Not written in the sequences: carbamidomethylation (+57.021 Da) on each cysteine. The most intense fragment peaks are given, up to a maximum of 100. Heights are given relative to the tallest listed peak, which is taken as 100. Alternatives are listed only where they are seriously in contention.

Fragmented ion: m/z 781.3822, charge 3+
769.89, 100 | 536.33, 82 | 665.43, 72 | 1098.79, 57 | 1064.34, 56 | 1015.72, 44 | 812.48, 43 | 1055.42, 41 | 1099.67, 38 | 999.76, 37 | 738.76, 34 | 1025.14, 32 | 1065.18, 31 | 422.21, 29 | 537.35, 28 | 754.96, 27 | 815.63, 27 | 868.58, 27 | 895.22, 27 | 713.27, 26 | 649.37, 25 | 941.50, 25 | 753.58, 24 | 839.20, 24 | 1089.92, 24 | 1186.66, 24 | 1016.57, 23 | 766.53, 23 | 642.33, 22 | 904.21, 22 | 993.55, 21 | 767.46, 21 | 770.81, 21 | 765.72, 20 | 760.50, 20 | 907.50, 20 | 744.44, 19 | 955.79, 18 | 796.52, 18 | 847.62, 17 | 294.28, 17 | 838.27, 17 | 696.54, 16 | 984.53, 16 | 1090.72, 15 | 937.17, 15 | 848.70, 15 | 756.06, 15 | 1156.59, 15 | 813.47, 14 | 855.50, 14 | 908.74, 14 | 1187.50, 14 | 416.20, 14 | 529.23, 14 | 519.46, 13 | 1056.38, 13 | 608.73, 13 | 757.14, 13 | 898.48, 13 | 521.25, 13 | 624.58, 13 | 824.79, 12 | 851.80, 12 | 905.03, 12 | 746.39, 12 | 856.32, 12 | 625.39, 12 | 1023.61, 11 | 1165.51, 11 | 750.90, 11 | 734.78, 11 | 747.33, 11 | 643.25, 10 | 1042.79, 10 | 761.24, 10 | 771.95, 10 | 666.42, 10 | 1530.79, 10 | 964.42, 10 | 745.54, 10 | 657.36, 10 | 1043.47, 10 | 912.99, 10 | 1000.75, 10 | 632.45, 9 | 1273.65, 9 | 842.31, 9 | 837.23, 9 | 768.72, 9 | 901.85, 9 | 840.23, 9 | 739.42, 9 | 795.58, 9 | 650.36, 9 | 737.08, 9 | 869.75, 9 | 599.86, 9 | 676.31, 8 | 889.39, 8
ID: NTEALIAAAEAMSQEYLNQFK
Probability correct: 0.99
Alternative assignments: nothing close
Modifications: none | Elemental formula: C102H160N26O35S | Share of listed intensity explained: 37% | Source protein: Metalloregulator ArsR/SmtB family transcription factor (B2M23_04270, A0AAC9QSI2) | Position in protein: 77-97 | Protein's organism: Eubacterium limosum | Precursor neutral mass: 2341.125 Da | Order not fixed by the main ion series: N1-T2, A11-M12
Fragment matches: 294.28 [y2], 422.21 [y3], 536.33 [y4], 649.37 [y5], 812.48 [y6], 941.50 [y7], 1156.59 [y9], 744.44 [y12²⁺], 815.63 [y14²⁺], 907.50 [y16²⁺], 999.76 [y18²⁺], 1064.34 [y19²⁺], 416.20 [b4], 529.23 [b5], 642.33 [b6], 855.50 [b9], 984.53 [b10], 1186.66 [b12], 1273.65 [b13], 1530.79 [b15], 847.62 [b16²⁺], 904.21 [b17²⁺], 1025.14 [b19²⁺], 1098.79 [b20²⁺], 519.46 [b11-H2O²⁺], 537.35 [y4+i], 643.25 [b6+i], 650.36 [y5+i], 813.47 [y6+i], 1187.50 [b12+i]

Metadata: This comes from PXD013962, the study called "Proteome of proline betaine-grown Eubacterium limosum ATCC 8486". The biological material was derived from Eubacterium limosum. Experimental condition: strain: ATCC 8486; material: cells; medium: defined medium with 50 mM proline betaine; treatment: growth substrate proline betaine. For digestion, trypsin was used. Spectrometer: Orbitrap Fusion. Fragment masses are of low resolution, good to about 0.5 m/z.